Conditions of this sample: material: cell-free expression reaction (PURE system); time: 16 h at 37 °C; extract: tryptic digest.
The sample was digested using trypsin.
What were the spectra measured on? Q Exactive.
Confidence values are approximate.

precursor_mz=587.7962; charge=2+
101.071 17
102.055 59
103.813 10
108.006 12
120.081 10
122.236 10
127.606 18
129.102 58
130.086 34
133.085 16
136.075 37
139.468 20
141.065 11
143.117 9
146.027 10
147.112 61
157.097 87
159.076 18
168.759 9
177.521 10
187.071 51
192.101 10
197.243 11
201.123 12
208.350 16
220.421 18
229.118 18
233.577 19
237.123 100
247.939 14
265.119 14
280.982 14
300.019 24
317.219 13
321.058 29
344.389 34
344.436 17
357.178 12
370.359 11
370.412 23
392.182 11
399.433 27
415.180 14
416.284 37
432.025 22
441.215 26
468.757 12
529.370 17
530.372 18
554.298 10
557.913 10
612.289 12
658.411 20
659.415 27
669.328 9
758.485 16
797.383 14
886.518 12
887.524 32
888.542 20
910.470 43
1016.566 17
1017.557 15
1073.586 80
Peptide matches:
1. TYIQDIYMK | 99%
Mods: none | Elemental formula: C54H83N11O16S | Calculated mass: 1173.5740 Da | Precursor error: +3.3 ppm | Explained intensity: 30% | Protein match: DNA polymerase (2, P03680) | Precursor neutral mass: 1173.578 Da | Residues whose order the peaks leave open: T1-Y2, Y7-M8
Explained peaks: 101.071 = Q immonium; 129.102 = y1-H2O; 130.086 = y1-NH3; 136.075 = Y immonium; 147.112 = y1; 237.123 = a2; 265.119 = b2; 357.178 = internal-IQD; 392.182 = internal-DIY; 441.215 = y3; 554.298 = y4; 669.328 = y5; 797.383 = y6; 910.470 = y7
Looks chimeric with: VGEEVEIVGIK [z=2] - 157.097 = b2; 317.219 = y3; 415.180 = b4; 416.284 = y4; 529.370 = y5; 658.411 = y6; 886.518 = y8